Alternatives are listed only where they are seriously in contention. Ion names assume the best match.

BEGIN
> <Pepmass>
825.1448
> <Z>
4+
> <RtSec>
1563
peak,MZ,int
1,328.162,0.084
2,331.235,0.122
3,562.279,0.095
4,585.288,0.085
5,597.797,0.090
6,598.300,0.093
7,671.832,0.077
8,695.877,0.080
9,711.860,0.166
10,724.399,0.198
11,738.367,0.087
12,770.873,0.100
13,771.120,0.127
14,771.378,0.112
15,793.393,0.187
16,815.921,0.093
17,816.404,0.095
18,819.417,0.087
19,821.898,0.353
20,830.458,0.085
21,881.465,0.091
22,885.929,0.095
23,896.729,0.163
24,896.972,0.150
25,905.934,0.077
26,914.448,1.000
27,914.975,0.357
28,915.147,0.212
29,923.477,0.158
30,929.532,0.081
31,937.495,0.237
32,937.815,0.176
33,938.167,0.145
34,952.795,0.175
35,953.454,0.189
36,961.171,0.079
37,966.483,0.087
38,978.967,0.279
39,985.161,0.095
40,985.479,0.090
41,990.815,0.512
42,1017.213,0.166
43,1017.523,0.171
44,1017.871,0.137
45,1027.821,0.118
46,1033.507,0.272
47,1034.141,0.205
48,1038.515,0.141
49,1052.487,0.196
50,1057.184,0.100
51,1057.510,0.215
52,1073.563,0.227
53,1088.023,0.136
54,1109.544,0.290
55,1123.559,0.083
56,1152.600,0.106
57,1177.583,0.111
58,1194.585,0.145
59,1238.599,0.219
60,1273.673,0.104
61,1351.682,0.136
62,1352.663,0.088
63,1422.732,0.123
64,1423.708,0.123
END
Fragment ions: y3 +AIK = 331.24, y6 +YED = 738.37, y9 +DGK = 1038.52, y10 +A = 1109.54, y11 +E = 1238.60, y12 +L = 1351.68, y13 +A = 1422.73, y13++ = 711.86, y14++ +Y = 793.39, y15++ +G = 821.90, y16++ +Q = 885.93, y17++ +G = 914.45, y18++ +E = 978.97, y19++ +F = 1052.49, y20++ +A = 1088.02, y26+++ = 952.80, y27+++ +N = 990.82, y28+++ +Q = 1033.51, y29+++ +A = 1057.18, b4 = 328.16, b9 = 923.48, b11 +AE = 1123.56, b11++ = 562.28, b12 +A = 1194.59, b12++ = 597.80, y17-NH3++ = 905.93, b12-NH3 = 1177.58, b12++ isotope = 598.30, y29+++ isotope = 1057.51
Rank 1: GAAQNDPLRAEAFEGQGYALEADGKYEDAIK
Certainty: near certain
Mods: none
Elemental formula: C143H217N39O51
Theoretical neutral mass: 3296.5586 Da
Error: -2.6 ppm
Cleavages seen: 19 of 30
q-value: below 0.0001
Residues whose order the peaks leave open: G1-A2, D6-R9, A10-E11, D23-K25, Y26-D28, A29-K31

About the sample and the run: The biological material was derived from Myxococcus xanthus. The study asks how the diguanylate cyclase DmxA is recruited to the cell division site in Myxococcus xanthus and how its cytokinesis-timed c-di-GMP burst yields phenotypically similar daughter cells. Proximity labelling with miniTurbo-tagged baits (DmxA, FtsK) versus an sfGFP-miniTurbo control was used in cephalexin-treated cells to find divisome partners. Experimental condition: material: cells; treatment: biotin 100 µM and cephalexin 35 µg/ml; time: 4 h; medium: 1% CTT liquid medium; extract: streptavidin enrichment of biotinylated proteins, on-bead tryptic digest. The enzyme used for digestion was trypsin. MS2 spectra: HCD, acquired on Orbitrap Exploris 480.